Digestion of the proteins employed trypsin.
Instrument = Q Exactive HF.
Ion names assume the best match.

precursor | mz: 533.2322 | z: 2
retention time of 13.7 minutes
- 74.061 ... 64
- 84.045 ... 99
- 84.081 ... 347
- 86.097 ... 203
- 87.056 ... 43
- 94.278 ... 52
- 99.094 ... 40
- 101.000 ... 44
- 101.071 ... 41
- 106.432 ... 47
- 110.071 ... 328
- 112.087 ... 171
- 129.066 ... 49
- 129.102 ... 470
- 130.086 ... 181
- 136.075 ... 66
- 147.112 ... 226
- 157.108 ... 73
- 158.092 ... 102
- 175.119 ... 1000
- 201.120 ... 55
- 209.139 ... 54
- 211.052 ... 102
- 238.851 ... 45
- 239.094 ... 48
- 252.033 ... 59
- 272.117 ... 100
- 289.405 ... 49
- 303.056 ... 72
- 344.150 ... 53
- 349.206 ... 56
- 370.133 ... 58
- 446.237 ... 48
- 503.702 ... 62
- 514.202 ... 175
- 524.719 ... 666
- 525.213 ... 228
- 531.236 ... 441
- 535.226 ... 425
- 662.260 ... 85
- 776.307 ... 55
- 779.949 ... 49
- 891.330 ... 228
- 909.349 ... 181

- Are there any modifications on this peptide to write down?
  Yes, list carbamidomethylation on C2.

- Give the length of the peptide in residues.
  Residue count: 8.

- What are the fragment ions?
  87.056 is imm(N), 112.087 is imm(R-NH3), 157.108 is y1-H2O, 158.092 is y1-NH3, 175.119 is y1, 514.202 is b4-NH3, 524.719 is precursor-NH3^2+, 531.236 is b4, 535.226 is y4, 662.260 is b5, 776.307 is b6, 891.330 is b7, 909.349 is y7

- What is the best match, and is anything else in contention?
  RC[Carbamidomethyl]VDMNDR
Estimated confidence: 0.95